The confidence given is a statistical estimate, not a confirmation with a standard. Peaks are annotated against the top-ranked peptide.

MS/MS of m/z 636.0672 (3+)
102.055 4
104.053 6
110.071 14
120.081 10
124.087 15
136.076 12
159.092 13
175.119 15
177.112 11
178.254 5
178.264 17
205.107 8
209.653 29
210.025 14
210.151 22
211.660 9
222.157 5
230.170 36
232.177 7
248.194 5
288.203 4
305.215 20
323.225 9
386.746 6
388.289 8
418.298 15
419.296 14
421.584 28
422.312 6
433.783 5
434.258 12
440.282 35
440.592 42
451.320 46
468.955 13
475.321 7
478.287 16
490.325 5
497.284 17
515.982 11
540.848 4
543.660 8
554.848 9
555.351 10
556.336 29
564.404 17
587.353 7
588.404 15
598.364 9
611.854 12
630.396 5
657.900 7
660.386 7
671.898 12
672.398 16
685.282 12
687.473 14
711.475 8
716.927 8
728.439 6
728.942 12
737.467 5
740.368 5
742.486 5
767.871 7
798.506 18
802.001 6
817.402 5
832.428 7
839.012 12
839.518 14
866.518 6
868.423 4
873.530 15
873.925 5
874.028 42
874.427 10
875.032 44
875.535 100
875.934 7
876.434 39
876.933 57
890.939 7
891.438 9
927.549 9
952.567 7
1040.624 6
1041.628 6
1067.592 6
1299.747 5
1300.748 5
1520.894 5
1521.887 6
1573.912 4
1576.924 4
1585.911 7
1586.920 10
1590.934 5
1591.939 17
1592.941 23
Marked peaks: 102.055 is imm. E; 120.081 is imm. F; 305.215 is tag ion; 433.783 is b2++; 434.258 is b1+; 451.320 is y1+; 490.325 is b3++; 554.848 is b4++; 555.351 is b4++ M+1; 564.404 is y2+; 598.364 is b5++; 630.396 is precursor-NH3+++; 671.898 is b6++; 672.398 is b6++ M+1; 711.475 is y3+; 728.439 is b7++; 798.506 is y4+; 927.549 is y5+; 1040.624 is y6+; 1041.628 is y6+ M+1
Top candidate: [TMTpro]-EK[TMTpro]LESFIK[TMTpro]
Certainty: very likely, 90%
Modifications: a TMTpro tag on the N-terminus, a TMTpro tag on K2 and a TMTpro tag on K8 | Calculated mass: 1905.1757 Da | Share of listed intensity explained: 17% | Backbone bonds with an ion: 7 of 7 | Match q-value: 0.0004 | Neutral mass: 1905.180 Da | Order not fixed by the main ion series: none

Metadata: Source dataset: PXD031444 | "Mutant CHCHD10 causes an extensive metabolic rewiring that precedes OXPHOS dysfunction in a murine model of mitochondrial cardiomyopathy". The sample is from Mus musculus. Recorded for this sample: material: heart. Proteins were subjected to digestion with trypsin. The mass spectrometer used was Orbitrap Fusion Lumos, with HCD as the fragmentation method.